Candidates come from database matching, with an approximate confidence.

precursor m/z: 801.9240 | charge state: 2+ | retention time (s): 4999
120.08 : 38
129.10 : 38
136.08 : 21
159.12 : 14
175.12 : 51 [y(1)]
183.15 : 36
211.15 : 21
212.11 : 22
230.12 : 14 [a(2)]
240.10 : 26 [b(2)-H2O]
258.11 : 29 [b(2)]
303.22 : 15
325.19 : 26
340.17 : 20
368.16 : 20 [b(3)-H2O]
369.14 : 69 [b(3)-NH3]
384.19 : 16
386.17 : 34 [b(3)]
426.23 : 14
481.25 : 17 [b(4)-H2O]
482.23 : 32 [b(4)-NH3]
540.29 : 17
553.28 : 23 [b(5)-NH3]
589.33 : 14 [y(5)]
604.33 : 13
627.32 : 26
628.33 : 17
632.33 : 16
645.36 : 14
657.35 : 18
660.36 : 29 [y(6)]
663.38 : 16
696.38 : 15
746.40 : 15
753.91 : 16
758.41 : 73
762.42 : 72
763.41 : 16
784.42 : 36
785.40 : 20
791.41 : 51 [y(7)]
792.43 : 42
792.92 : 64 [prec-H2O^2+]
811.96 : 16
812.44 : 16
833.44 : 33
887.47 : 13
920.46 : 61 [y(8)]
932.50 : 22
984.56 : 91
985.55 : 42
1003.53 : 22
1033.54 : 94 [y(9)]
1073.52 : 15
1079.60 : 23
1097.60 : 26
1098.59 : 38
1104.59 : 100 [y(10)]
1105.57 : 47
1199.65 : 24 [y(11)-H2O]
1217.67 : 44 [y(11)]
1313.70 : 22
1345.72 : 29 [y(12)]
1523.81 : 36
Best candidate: QEQLALEMAELTAR, 0.99
Modified residues: none | Elemental formula: C67H115N19O24S | Precursor error: +15.7 ppm | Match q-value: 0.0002 | Protein match: Moesin (MSN, P26038) | Protein's organism: Homo sapiens | Cleavage: one end was not made by the enzyme | Order taken from the database: Q1-E2, E10-A13

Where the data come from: Species sampled: Homo sapiens. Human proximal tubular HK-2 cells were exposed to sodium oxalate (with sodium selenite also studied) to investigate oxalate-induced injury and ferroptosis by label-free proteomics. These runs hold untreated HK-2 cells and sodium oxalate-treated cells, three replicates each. Sample conditions: strain: HK-2; material: cells. Peptides were generated by digestion with trypsin. Acquisition details: instrument Q Exactive, fragmentation HCD.